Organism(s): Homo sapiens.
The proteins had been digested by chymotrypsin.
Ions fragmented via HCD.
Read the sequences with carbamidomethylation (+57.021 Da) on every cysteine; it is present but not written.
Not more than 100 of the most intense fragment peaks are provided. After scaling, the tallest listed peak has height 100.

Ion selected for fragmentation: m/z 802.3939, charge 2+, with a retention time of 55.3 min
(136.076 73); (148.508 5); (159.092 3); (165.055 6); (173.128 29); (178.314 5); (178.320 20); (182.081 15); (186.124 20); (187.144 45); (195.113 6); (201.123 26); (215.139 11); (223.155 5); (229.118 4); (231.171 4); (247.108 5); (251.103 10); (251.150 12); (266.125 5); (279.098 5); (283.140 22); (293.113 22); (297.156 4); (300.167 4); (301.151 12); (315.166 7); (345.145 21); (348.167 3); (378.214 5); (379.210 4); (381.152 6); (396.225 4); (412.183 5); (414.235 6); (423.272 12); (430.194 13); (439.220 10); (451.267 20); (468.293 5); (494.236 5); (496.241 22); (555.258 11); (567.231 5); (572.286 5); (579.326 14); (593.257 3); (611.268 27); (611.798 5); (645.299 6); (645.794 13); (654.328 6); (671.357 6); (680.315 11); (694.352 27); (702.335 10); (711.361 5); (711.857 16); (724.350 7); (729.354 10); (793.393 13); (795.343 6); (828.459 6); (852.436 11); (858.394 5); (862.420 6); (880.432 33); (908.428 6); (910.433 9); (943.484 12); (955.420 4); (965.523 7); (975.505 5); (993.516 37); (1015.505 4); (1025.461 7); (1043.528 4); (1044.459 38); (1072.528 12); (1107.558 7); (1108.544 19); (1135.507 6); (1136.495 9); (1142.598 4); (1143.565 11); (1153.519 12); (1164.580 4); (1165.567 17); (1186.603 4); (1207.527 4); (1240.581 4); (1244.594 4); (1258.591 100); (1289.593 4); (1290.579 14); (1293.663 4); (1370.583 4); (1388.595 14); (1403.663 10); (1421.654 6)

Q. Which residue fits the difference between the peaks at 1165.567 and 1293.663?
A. The gap amounts to 128.096; the matching residue is lysine (K) at residue mass 128.095.

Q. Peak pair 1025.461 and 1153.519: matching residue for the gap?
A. The residue matching the gap of 128.058 is glutamine (Q), residue mass 128.059.

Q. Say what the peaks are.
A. y_1 +Y at 182.081 | y_3 +KE at 439.220 | y_4 +G at 496.241 | y_5 +N[Deamidated] at 611.268 | y_6 +L at 724.350 | y_7 +W at 910.433 | y_8 +D at 1025.461 | y_9 +Q at 1153.519 | y_10 +H at 1290.579 | y_10^2 at 645.794 | y_11 +L at 1403.663 | y_11^2 at 702.335 | b_2 +TV at 201.123 | b_4 +LH at 451.267 | b_5 +Q at 579.326 | b_6 +D at 694.352 | b_7 +W at 880.432 | b_8 +L at 993.516 | b_9 +N[Deamidated] at 1108.544 | b_10 +G at 1165.567 | b_11 +K at 1293.663 | b_12^2 +E at 711.857 | y_2-H2O at 293.113 | y_5-H2O at 593.257 | y_9-H2O at 1135.507 | y_9-NH3 at 1136.495 | b_7-H2O at 862.420 | b_8-H2O at 975.505 | a_2 at 173.128 | a_4 at 423.272 | a_7 at 852.436 | a_8 at 965.523 | precursor-H2O^2 at 793.393 | GK internal at 186.124 | LH-CO internal at 223.155 | LN[Deamidated] internal at 229.118 | LH internal at 251.150 | HQ internal at 266.125 | GKE-H2O internal at 297.156 | N[Deamidated]GK internal at 301.151 | GKE internal at 315.166 | LHQ internal at 379.210 | HQD internal at 381.152 | LN[Deamidated]GK internal at 414.235 | N[Deamidated]GKE internal at 430.194 | LHQD internal at 494.236 | HQDW internal at 567.231 | immonium Y at 136.076 | immonium W at 159.092

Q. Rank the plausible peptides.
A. {"TVLHQDWLN[Deamidated]GKEY": "99%"}